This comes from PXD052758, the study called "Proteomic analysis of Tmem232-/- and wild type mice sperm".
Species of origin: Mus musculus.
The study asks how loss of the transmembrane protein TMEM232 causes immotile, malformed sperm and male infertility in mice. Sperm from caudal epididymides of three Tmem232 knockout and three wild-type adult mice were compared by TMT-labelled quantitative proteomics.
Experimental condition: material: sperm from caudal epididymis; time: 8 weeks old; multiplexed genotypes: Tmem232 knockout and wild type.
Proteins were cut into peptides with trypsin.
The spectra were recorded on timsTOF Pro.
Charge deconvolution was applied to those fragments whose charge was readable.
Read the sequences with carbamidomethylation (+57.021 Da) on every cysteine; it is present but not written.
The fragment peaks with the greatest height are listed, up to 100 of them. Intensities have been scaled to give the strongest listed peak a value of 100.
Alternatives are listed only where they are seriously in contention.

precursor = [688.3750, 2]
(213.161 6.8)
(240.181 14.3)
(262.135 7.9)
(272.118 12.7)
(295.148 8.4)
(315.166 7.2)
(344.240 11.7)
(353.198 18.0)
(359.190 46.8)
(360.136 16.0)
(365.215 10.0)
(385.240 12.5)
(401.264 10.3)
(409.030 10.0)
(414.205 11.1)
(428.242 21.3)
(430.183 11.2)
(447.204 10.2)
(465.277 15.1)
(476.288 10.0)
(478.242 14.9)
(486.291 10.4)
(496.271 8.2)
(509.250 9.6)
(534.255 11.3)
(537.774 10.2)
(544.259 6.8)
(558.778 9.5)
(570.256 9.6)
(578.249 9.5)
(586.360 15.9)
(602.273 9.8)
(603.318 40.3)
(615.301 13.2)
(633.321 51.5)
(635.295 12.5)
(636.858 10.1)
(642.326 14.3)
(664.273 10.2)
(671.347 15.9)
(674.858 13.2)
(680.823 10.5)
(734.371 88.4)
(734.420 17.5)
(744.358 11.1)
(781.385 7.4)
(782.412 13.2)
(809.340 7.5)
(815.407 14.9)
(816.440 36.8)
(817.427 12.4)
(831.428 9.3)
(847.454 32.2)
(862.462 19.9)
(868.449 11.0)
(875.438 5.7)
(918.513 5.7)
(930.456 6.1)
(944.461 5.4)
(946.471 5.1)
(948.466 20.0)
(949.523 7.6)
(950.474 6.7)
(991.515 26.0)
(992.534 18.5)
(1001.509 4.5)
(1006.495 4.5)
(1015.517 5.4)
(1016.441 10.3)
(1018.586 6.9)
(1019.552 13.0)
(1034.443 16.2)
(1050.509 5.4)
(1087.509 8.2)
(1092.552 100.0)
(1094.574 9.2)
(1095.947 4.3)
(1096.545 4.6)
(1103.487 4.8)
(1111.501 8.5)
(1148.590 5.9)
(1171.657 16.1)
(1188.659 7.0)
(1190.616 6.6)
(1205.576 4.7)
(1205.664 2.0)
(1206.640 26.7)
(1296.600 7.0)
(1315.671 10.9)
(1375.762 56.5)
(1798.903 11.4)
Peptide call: AVITEEFKVPDK [firm, 99%]
PTMs: none
Calculated monoisotopic mass: 1374.7395 Da
Intensity explained: 24%
From protein: Far upstream element (FUSE) binding protein 3 (Fubp3, Q3TIX6)
Organism: Mus musculus
Neutral mass: 1374.735 Da
Residues the ladder does not order: A1-V2, E6-F7, K8-V9, D11-K12
What each peak is:
mz,ion
262.135,y2
359.190,y3
360.136,TEE internal
385.240,b4
496.271,b5-H2O
534.255,EEFK internal
537.774,y9-H2O(2+)
586.360,y5
603.318,y10(2+)
862.462,y7
991.515,y8
1092.552,y9
1205.664,y10